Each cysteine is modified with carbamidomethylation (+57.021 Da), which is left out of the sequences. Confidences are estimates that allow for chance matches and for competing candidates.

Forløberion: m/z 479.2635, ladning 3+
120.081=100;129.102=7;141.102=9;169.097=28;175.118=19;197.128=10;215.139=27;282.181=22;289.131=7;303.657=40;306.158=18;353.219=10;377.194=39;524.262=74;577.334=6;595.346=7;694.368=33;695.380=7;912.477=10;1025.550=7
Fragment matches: [(175.118, "y1"), (306.158, "y2"), (377.194, "y3"), (524.262, "y4"), (694.368, "y6"), (912.477, "y8"), (1025.550, "y9"), (595.346, "b6"), (289.131, "y2-NH3"), (577.334, "b6-H2O"), (215.139, "a2"), (141.102, "internal PA-CO"), (169.097, "internal PA"), (282.181, "internal LPA"), (353.219, "internal PALA"), (120.081, "F immonium")]
Potential peptides: {"ELPALAFGLFAMR": "99%"}
Elemental formula: C68H106N16O16S | Bond coverage: 8 of 12 | From protein: Pyrimidine-nucleoside phosphorylase (IGS65_002650, A0AAX1K3S3) | Residues: 341-353 | Taxon: Streptococcus mutans | Measured neutral mass: 1434.769 Da

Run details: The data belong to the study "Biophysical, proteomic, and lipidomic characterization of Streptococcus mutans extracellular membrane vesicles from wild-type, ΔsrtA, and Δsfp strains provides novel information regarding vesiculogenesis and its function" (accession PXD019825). The biological source of the sample is Streptococcus mutans serotype C. The sample: material: cytoplasmic membrane; medium: Terleckyj defined medium; genotype: wild type. Digested with trypsin. Recorded on Q Exactive HF.